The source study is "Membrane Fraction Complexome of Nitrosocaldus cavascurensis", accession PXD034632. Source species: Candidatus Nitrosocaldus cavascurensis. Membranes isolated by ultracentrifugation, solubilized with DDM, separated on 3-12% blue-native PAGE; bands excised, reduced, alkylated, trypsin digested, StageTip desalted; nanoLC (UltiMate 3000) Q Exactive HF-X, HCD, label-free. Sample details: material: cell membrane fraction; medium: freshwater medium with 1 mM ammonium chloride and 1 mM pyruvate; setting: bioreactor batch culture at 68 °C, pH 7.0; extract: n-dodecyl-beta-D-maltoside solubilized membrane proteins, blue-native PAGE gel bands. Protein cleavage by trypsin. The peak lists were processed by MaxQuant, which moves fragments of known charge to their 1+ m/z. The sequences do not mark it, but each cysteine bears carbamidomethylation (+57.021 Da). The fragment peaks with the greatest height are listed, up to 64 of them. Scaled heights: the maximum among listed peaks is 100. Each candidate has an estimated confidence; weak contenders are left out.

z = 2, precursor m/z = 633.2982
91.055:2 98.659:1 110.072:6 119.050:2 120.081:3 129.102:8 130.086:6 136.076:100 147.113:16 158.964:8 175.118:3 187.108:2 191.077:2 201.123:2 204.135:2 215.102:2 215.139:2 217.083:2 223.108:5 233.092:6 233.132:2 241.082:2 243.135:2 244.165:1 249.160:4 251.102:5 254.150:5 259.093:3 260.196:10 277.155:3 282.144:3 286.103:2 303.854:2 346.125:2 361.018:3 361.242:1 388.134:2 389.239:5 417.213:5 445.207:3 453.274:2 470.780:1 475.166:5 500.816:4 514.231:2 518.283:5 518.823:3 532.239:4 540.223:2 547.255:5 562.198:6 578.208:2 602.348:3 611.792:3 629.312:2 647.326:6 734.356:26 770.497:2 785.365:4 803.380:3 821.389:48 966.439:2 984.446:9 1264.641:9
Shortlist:
  [Gln->pyro-Glu]-QGLYSSEEEIK (secure, 99%)
Molecular formula: C55H84N12O22
Precursor error: -0.4 ppm
Explained intensity: 77%
Bond coverage: 8 of 10
Protein match: Putative electron-transfer flavoprotein /FAD-dependent / fixCX-like protein (fixC, A0A2K5AT32)
Protein positions: 333-343
Stretches of unproven order: Q1-L3
Fragment assignments: 136.076 is imm(Y), 821.389 is y7, 734.356 is y6, 147.113 is y1, 260.196 is y2, 984.446 is y8, 129.102 is y1-18, 130.086 is y1-17, 233.092 is int(YS-18), 647.326 is y5, 251.102 is int(YS), 254.150 is a3, 518.283 is y4, 475.166 is int(SEEE), 223.108 is int(YS-28), 417.213 is a4, 389.239 is y3, 249.160 is int(LY-28), 532.239 is b5, 445.207 is b4, 803.380 is y7-18, 259.093 is int(EE), 277.155 is int(LY), 282.144 is b3, 217.083 is int(SE), 346.125 is int(SEE), 388.134 is int(EEE), 514.231 is b5-18, 629.312 is y5-18, 215.139 is int(EI-28), 241.082 is int(EE-18), 966.439 is y8-18, 243.135 is int(EI)